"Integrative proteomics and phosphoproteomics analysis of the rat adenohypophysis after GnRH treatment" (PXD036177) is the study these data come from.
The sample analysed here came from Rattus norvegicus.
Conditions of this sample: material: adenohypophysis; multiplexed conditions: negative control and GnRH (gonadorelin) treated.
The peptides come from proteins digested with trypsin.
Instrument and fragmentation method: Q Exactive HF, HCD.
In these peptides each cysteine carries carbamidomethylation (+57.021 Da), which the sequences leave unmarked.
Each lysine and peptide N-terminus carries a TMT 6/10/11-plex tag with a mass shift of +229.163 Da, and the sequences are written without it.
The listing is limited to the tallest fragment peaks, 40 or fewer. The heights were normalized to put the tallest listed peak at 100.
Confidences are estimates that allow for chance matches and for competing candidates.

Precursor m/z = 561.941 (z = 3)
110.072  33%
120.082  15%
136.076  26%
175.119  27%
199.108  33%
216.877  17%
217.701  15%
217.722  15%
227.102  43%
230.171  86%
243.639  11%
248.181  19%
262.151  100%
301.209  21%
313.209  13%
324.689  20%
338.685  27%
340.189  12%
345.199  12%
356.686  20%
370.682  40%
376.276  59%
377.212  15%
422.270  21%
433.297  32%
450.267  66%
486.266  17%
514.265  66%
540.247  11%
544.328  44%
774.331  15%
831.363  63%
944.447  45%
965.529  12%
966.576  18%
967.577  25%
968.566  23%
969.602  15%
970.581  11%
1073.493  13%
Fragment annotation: 175.119 (y1) | 262.151 (y2) | 540.247 (y4) | 831.363 (y7) | 944.447 (y8) | 1073.493 (y9) | 514.265 (b2) | 370.682 (b4++) | 450.267 (b2-CH4SO) | 486.266 (a2) | 199.108 (int(PE-CO)) | 227.102 (int(PE)) | 340.189 (int(PEL)) | 110.072 (imm H) | 120.082 (imm F) | 136.076 (imm Y) | 230.171 (tag ion)
Likeliest peptide: M[+15.9949]HPELGSFYDSR 0.99
Mods: oxidation on M1 | Formula: C71[13C]4H111N18[15N]O23S | Matched intensity: 59% | Neutral mass: 1682.801 Da